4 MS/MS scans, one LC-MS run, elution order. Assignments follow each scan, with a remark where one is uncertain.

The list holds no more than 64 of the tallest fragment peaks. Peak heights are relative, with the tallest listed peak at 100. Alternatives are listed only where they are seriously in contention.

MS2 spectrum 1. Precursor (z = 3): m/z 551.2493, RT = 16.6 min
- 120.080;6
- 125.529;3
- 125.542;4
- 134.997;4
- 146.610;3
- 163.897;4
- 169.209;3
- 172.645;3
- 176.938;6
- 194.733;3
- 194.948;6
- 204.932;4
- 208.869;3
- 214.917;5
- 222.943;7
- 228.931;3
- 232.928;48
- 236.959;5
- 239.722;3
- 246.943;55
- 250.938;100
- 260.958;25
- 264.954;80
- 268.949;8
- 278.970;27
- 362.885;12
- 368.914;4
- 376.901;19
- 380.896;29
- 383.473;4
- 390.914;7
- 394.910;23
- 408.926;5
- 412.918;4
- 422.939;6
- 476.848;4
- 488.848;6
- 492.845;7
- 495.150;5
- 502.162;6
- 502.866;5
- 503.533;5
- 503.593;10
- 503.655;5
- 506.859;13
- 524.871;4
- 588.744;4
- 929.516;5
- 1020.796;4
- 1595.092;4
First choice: not identified
Observed mass: 1650.726 Da

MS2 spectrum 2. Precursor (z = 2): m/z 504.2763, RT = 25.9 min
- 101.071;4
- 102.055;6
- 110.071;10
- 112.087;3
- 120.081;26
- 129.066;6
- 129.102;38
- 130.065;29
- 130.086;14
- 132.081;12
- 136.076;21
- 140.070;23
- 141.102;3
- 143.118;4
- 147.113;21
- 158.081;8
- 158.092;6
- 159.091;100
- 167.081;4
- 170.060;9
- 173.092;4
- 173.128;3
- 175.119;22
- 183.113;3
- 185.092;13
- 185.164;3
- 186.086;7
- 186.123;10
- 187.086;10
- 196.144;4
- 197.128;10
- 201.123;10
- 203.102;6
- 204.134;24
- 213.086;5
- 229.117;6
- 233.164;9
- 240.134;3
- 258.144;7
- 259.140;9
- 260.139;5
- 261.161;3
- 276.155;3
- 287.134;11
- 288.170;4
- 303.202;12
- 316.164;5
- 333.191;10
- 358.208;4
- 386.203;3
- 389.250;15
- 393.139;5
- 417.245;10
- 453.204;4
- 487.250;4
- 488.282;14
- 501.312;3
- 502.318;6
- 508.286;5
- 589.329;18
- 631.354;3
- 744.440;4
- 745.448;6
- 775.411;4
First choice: no peptide assigned
Observed mass: 1006.538 Da
A peptide near this m/z would explain some peaks: ETWTANVGK, 2+, precursor 503.25. Ions: y1 147.113, y2 204.134, y3 303.202, y4 417.245, y5 488.282, y6 589.329, y7 775.411

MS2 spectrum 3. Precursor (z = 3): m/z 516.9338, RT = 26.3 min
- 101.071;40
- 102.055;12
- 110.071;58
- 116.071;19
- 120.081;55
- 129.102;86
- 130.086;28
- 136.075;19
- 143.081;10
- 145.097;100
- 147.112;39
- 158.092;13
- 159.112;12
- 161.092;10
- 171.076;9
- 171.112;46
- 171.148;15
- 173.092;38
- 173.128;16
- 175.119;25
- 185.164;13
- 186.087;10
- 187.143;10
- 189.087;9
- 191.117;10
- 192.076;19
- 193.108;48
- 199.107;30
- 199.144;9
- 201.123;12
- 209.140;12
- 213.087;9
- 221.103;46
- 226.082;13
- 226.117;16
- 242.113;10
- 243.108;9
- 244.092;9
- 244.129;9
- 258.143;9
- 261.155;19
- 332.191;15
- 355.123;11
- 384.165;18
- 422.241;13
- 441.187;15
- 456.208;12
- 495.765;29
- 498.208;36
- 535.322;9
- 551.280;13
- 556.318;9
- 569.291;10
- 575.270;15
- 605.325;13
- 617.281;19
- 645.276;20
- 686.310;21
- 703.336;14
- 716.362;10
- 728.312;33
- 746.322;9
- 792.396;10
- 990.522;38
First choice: TASTPTPDDKLFQK
Match confidence: good, 90%
Observed mass: 1547.780 Da
Assignments:
  101.071 imm Q
  120.081 imm F
  129.102 y1-H2O
  130.086 y1-NH3
  145.097 a2
  147.112 y1
  173.092 b2
  242.113 b3-H2O
  258.143 y2-NH3
  422.241 y3
  456.208 PDDK internal
  495.765 y8^2+
  535.322 y4
  569.291 PDDKL internal
  716.362 PDDKLF internal
  990.522 y8

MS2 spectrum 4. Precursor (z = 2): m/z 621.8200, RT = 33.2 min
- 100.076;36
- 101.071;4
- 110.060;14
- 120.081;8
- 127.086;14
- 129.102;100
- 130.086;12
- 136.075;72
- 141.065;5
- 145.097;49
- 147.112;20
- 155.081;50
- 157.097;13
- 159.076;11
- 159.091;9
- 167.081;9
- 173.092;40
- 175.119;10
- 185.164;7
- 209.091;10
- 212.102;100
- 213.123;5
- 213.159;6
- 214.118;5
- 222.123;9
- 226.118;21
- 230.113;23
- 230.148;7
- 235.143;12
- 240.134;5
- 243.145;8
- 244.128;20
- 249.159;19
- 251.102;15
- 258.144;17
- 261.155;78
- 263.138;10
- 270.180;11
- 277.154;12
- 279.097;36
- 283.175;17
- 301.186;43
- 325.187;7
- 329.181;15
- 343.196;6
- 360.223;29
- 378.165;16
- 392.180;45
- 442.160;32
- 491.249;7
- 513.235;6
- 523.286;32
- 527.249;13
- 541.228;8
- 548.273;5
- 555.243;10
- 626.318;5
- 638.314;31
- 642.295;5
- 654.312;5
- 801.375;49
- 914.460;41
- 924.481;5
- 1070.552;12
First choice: ATGVLYDYVNK
Match confidence: firm, 99%
Observed mass: 1241.625 Da
Assignments:
  129.102 y1-H2O
  130.086 y1-NH3
  136.075 imm Y
  141.065 TG-H2O internal
  145.097 a2
  147.112 y1
  155.081 b2-H2O
  157.097 GV internal
  159.076 TG internal
  173.092 b2
  185.164 VL-CO internal
  212.102 b3-H2O
  213.159 VL internal
  214.118 VN internal
  230.113 b3
  235.143 YV-CO internal
  240.134 TGV-H2O internal
  243.145 y2-H2O
  244.128 y2-NH3
  249.159 LY-CO internal
  251.102 YD-CO internal
  258.144 TGV internal
  261.155 y2
  263.138 YV internal
  270.180 GVL internal
  277.154 LY internal
  279.097 YD internal
  301.186 a4
  329.181 b4
  343.196 y3-NH3
  360.223 y3
  378.165 DYV internal
  392.180 LYD internal
  442.160 YDY internal
  491.249 VLYD internal
  523.286 y4
  541.228 YDYV internal
  555.243 LYDY internal
  638.314 y5
  801.375 y6
  914.460 y7
  1070.552 y9

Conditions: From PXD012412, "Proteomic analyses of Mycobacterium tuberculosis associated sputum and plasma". The study's record names Mycobacterium tuberculosis and Homo sapiens. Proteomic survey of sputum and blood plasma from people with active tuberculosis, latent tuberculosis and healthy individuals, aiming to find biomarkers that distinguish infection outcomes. Sample details: material: blood plasma; extract: FASP tryptic digest. The digesting enzyme was trypsin. Spectra were acquired by HCD fragmentation; the instrument was Q Exactive.